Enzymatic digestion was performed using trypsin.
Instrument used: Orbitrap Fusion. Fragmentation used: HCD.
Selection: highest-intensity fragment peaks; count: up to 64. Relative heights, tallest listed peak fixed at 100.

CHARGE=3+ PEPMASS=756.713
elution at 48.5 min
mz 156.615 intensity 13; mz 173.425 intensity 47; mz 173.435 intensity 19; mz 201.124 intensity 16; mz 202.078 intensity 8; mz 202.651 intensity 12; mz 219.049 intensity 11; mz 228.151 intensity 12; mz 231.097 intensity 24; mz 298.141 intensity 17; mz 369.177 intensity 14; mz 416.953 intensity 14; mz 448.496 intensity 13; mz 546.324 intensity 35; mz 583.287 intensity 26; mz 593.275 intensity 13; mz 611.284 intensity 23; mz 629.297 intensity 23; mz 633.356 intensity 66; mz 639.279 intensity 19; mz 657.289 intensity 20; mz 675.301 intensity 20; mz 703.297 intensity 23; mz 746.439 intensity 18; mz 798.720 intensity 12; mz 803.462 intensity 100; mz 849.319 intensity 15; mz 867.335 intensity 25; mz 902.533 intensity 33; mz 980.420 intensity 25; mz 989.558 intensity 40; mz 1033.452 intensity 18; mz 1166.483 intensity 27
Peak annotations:
y8: 803.462
y6: 633.356
y10: 989.558
y5: 546.324
y9: 902.533
b11: 1166.483
b9: 980.420
b8: 867.335
int. ET: 231.097
y7: 746.439
b10-H2O: 1033.452
int. LS: 201.124
b8-H2O: 849.319
Proposed sequence: SGETEDTFIADLSVGLSTGQIK, probability 90%
Modifications: none; Formula: C97H158N24O38; Neutral mass: 2267.117 Da